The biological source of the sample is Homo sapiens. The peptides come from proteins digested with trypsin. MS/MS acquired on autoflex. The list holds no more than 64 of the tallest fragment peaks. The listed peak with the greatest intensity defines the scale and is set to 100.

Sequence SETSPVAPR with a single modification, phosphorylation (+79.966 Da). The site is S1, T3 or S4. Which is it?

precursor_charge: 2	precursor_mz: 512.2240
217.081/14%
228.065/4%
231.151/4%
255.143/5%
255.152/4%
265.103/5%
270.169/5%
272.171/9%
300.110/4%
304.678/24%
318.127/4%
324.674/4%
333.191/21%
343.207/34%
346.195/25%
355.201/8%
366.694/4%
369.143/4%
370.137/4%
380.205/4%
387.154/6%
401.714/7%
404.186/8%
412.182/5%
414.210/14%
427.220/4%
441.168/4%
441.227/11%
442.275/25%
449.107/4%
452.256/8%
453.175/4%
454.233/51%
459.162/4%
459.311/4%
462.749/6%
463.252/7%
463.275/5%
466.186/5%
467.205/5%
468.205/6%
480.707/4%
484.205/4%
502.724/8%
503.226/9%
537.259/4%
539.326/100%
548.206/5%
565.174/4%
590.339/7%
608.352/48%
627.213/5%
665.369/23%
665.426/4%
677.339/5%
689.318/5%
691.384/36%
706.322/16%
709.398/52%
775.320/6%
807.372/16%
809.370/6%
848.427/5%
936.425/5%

On the basis of b3 at 318.127 and y6 at 706.322, the site that fits is S4, not T3. b2 at 217.081, y6 at 706.322 and y7 at 807.372: consistent with S4, not with S1. With the modification at S4, the peptide reads SETS[Phospho]PVAPR.

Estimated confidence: 0.99
Annotation: y5 at 539.33; y7-H3PO4 at 709.40; y6-H3PO4 at 608.35; y3 at 343.21; y4 at 442.28; y6-H3PO4 2+ at 304.68; y7 at 807.37; y6 at 706.32; b2 at 217.08; precursor-H2O 2+ at 503.23; y2 at 272.17; y7 2+ at 404.19; y7-H3PO4 2+ at 355.20; b4-H3PO4 at 387.15; y8 at 936.43; y5 2+ at 270.17; y2-NH3 at 255.14; b3 at 318.13; b5-H3PO4 at 484.21